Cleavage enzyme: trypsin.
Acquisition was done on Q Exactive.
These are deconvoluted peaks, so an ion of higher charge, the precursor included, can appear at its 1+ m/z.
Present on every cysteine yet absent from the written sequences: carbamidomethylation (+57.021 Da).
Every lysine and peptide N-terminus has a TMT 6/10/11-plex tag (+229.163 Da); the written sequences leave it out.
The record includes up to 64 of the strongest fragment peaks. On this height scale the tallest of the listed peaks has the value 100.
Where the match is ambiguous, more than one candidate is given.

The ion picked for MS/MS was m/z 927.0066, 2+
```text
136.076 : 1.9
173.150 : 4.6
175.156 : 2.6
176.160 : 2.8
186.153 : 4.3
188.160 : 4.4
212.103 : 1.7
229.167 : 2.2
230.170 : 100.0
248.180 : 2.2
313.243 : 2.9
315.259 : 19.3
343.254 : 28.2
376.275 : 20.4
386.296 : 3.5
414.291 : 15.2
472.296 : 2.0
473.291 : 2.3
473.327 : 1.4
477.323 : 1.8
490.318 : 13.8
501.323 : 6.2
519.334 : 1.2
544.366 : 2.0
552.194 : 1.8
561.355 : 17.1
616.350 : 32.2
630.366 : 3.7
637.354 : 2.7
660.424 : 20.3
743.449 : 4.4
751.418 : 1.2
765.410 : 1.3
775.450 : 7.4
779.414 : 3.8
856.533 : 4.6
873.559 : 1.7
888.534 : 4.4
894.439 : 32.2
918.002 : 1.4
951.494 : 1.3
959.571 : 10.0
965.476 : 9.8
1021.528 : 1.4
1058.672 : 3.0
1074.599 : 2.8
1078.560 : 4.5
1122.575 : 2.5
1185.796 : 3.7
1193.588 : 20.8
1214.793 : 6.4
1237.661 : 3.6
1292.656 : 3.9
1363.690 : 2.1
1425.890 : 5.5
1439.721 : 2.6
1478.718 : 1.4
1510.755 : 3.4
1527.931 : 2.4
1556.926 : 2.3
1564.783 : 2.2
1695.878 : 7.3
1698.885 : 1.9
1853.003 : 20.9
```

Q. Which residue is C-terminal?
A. It is lysine (K).

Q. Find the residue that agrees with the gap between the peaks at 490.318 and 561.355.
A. Taking the difference yields 71.037, in agreement with alanine (A), residue mass 71.037.

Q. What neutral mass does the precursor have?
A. That works out to 1851.999 Da: (m/z − 1.00728) × 2.

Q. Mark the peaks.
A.
376.275 → y1 +K
490.318 → y2 +N
561.355 → y3 +A
660.424 → y4 +V
775.450 → y5 +D
888.534 → y6 +L
959.571 → y7 +A
1074.599 → y8 +D
1237.661 → y9 +Y
1439.721 → y11 +SD
1510.755 → y12 +A
343.254 → b1 +L
414.291 → b2 +A
501.323 → b3 +S
616.350 → b4 +D
779.414 → b5 +Y
894.439 → b6 +D
965.476 → b7 +A
1078.560 → b8 +L
1193.588 → b9 +D
1292.656 → b10 +V
1363.690 → b11 +A
473.291 → y2-NH3
315.259 → a1
386.296 → a2
473.327 → a3
751.418 → a5
918.002 → precursor-H2O 2+
1853.003 → precursor
136.076 → imm Y
230.170 → tag ion

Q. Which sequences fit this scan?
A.
#1 LASDYDALDVANK - confident, 99%